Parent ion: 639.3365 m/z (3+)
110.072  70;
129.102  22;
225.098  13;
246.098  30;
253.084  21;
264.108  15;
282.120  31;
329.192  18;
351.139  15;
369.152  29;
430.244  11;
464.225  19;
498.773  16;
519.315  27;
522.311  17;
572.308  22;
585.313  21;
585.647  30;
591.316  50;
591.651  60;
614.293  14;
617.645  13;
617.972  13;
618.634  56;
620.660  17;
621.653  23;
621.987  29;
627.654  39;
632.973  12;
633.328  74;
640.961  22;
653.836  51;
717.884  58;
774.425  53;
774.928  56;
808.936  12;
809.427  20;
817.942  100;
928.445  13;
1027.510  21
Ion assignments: 110.072 is imm. H | 225.098 is int SH | 264.108 is b3-18 | 282.120 is b3 | 329.192 is y3 | 351.139 is b4-18 | 369.152 is b4 | 430.244 is y8^2 | 464.225 is b5-18 | 498.773 is y9^2 | 572.308 is y10^2 | 591.316 is y15^3 | 591.651 is y15^3 isotope | 614.293 is b11-18^2 | 633.328 is p-18^3 | 653.836 is y11^2 | 717.884 is y12^2 | 774.425 is y13^2 | 774.928 is y13^2 isotope | 808.936 is y14-18^2 | 809.427 is y14-17^2 | 817.942 is y14^2
Candidate: GSHSLKYFHTSVSRPGR (confidence 0.99)
Modified residues: none; Elemental formula: C84H130N28O24; Monoisotopic mass: 1914.9813 Da; Explained intensity: 65%; Source protein: HLA class I histocompatibility antigen, alpha chain E (HLA-E, P13747); Protein's organism: Homo sapiens; Order not shown by the fragments: G1-S2, T10-R14, P15-R17

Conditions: The biological source of the sample is Homo sapiens. Recorded for this sample: strain: HCC1937; material: cells; extract: HLA class I bound peptides (immunoprecipitation); method: Q Exactive. The experiment used HCD for fragmentation.